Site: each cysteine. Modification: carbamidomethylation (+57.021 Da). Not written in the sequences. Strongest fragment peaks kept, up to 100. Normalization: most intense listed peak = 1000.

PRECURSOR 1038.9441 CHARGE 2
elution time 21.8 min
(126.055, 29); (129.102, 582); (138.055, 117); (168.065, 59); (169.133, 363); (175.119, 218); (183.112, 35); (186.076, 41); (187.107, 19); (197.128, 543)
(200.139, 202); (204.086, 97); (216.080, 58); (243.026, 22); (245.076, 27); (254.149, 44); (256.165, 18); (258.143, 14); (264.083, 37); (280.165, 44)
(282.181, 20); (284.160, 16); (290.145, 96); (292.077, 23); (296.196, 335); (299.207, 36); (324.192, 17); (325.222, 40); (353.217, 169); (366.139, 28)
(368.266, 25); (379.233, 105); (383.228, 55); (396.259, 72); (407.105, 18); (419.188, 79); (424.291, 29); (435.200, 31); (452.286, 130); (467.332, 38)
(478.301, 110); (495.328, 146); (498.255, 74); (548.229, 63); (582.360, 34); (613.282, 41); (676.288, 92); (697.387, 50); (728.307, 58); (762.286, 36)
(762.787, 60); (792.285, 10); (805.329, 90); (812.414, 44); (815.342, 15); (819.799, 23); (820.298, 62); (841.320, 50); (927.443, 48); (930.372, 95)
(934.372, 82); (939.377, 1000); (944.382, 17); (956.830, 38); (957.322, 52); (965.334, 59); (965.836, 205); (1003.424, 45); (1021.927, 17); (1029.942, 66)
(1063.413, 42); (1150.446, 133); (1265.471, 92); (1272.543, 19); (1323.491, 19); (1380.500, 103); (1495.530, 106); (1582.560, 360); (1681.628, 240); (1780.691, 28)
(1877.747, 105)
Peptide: AKPVVSDDDSEEEQEEDR [very high]
Explained intensity: 71% | Bond coverage: 17 of 17 | Protein match: SWI/SNF-related matrix-associated actin-dependent regulator of chromatin subfamily A member 4 (SMARCA4, P51532) | Location: 1622-1639 | Organism: Homo sapiens | Measured neutral mass: 2075.874 Da | Stretches of unproven order: none
Fragment ions:
- 175.119: y1
- 290.145: y2
- 419.188: y3
- 548.229: y4
- 676.288: y5
- 805.329: y6
- 934.372: y7
- 1063.413: y8
- 1150.446: y9
- 1265.471: y10
- 1380.500: y11
- 1495.530: y12
- 1582.560: y13
- 1681.628: y14
- 841.320: y14 2+
- 1780.691: y15
- 1877.747: y16
- 939.377: y16 2+
- 1003.424: y17 2+
- 200.139: b2
- 396.259: b4
- 495.328: b5
- 582.360: b6
- 697.387: b7
- 812.414: b8
- 927.443: b9
- 930.372: y16-H2O 2+
- 183.112: b2-NH3
- 280.165: b3-NH3
- 379.233: b4-NH3
- 478.301: b5-NH3
- 368.266: a4
- 467.332: a5
- 1029.942: precursor-H2O 2+
- 169.133: int(PV-CO)
- 187.107: int(VS)
- 197.128: int(PV)
- 245.076: int(ED)
- 296.196: int(PVV)
- 325.222: int(KPV)
- 383.228: int(PVVS)
- 424.291: int(KPVV)
- 498.255: int(PVVSD)
- 613.282: int(PVVSDD)

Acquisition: Sample from Homo sapiens. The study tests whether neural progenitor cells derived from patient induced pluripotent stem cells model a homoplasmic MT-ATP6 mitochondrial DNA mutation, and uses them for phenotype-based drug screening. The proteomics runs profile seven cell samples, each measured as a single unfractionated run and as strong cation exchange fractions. Sample conditions: method: strong cation exchange fractionation; extract: strong cation exchange peptide fraction; fraction: SCX fraction 3. The protein sample was treated with trypsin for digestion. Fragmentation | HCD.